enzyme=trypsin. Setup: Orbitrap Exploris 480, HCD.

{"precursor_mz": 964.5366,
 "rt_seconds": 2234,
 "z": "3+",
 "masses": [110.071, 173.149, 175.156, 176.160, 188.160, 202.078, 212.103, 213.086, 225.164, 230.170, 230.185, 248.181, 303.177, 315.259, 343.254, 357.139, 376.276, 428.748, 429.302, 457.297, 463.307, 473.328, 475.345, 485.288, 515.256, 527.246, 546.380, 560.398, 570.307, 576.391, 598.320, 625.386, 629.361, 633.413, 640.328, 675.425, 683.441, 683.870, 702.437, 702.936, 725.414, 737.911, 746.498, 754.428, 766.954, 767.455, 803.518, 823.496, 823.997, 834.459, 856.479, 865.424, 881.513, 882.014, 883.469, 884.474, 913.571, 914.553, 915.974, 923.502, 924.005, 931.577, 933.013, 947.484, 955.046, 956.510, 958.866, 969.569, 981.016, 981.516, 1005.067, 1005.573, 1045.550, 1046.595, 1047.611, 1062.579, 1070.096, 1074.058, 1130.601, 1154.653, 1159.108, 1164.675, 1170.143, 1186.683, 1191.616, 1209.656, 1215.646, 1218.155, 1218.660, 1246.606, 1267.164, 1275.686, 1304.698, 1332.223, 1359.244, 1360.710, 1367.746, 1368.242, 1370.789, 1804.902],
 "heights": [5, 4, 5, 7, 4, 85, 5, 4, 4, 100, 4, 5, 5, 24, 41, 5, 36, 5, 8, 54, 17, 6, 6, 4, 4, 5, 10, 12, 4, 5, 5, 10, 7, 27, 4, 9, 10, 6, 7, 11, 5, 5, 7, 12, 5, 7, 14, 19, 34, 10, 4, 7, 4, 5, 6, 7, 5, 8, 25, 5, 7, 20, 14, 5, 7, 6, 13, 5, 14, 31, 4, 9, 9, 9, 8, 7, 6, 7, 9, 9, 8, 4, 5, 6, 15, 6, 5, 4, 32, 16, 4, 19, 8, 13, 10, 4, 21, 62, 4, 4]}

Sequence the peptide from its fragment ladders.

Neutral precursor mass: 2890.588 Da, from m/z 964.5366 at charge 3+.

y ladder, starting at 19.018 for water plus a proton, read from the C-terminus:
y1 376.276: +357.258 = K(+229.16)
y2 463.307: +87.031 = S
y3 576.391: +113.084 = L/I
y4 633.413: +57.022 = G
y5 746.498: +113.085 = L/I
y6 803.518: +57.020 = G
y7 931.577: +128.059 = Q
y8 1046.595: +115.018 = D
Final y -> MH+: 1845.00 = a gap, left open

b ladder, read from the N-terminal end, beginning with a proton (1.007):
b1 343.254: +342.247 = L/I with the terminal +229.16
b2 457.297: +114.043 = N
b4 625.386: +168.089 = possibly A + P (order not shown)
b5 754.428: +129.042 = E
b6 883.469: +129.041 = E
b? 1246.606: +363.137 = a gap, left open

The complement of y 1046.595 lies 599.40 from b 1246.606: a gap, left open

Sequence with mass gaps: [TMT6plex]-LN[168.089]EE[363.137][599.40]DQGLGLSK[TMT6plex]. Any L could be I.

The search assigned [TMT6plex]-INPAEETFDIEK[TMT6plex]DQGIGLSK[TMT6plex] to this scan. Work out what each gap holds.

- PA: calculated 168.090, observed 168.089
- TFD: calculated 363.143, observed 363.137
- IEK[TMT6plex]: calculated 599.385, observed 599.40
Peptide mass: 2890.590 Da (calculated).

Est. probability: 99%
Annotation:
230.170 → tag ion
315.259 → a1
343.254 → b1
376.276 → y1
429.302 → a2
457.297 → b2
463.307 → y2
576.391 → y3
625.386 → b4
633.413 → y4
702.437 → y9++
746.498 → y5
754.428 → b5
766.954 → y10++
767.455 → y10++ isotope
803.518 → y6
823.496 → y11++
823.997 → y11++ isotope
883.469 → b6
913.571 → y7-H2O
914.553 → y7-NH3
923.502 → b12++
924.005 → b12++ isotope
931.577 → y7
958.866 → p-NH3+++
981.016 → b13++
981.516 → b13++ isotope
1005.067 → y14++
1005.573 → y14++ isotope
1046.595 → y8
1218.155 → y18++
1246.606 → b9